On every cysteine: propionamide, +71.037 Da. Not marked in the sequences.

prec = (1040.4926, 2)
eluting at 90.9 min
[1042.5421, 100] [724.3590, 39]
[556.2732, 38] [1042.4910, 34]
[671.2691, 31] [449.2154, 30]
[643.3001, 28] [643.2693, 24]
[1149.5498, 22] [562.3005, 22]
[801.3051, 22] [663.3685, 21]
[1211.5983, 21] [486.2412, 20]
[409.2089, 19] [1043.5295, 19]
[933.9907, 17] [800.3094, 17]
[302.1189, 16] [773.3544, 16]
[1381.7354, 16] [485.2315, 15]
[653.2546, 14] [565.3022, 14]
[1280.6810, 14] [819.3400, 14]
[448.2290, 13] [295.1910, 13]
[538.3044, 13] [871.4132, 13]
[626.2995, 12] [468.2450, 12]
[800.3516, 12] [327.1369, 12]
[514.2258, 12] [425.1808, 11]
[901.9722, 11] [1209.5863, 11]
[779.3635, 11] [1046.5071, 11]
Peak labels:
ion	m/z
y3	449.2154
y4	562.3005
y9	1149.5498
b2	327.1369
b6	671.2691
b6-H2O	653.2546
b7-H2O	800.3094
a6	643.2693
Sequence: YYGGTEFIDELETLCQK (confidence 90%)
Mods: only the fixed ones
Formula: C93H138N20O32S
Theoretical neutral mass: 2078.9507 Da
Intensity explained: 21%
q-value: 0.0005
Residues the ladder does not order: G3-E6, F7-I8, D9-T13, C15-K17

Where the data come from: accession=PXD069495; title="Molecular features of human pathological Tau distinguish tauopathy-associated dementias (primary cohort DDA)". Source organism: Homo sapiens. Sample details: material: cerebral cortex; clinical group: chronic traumatic encephalopathy; extract: sarkosyl-insoluble fraction. The protease here was trypsin. Measurements were performed with timsTOF Pro as the instrument.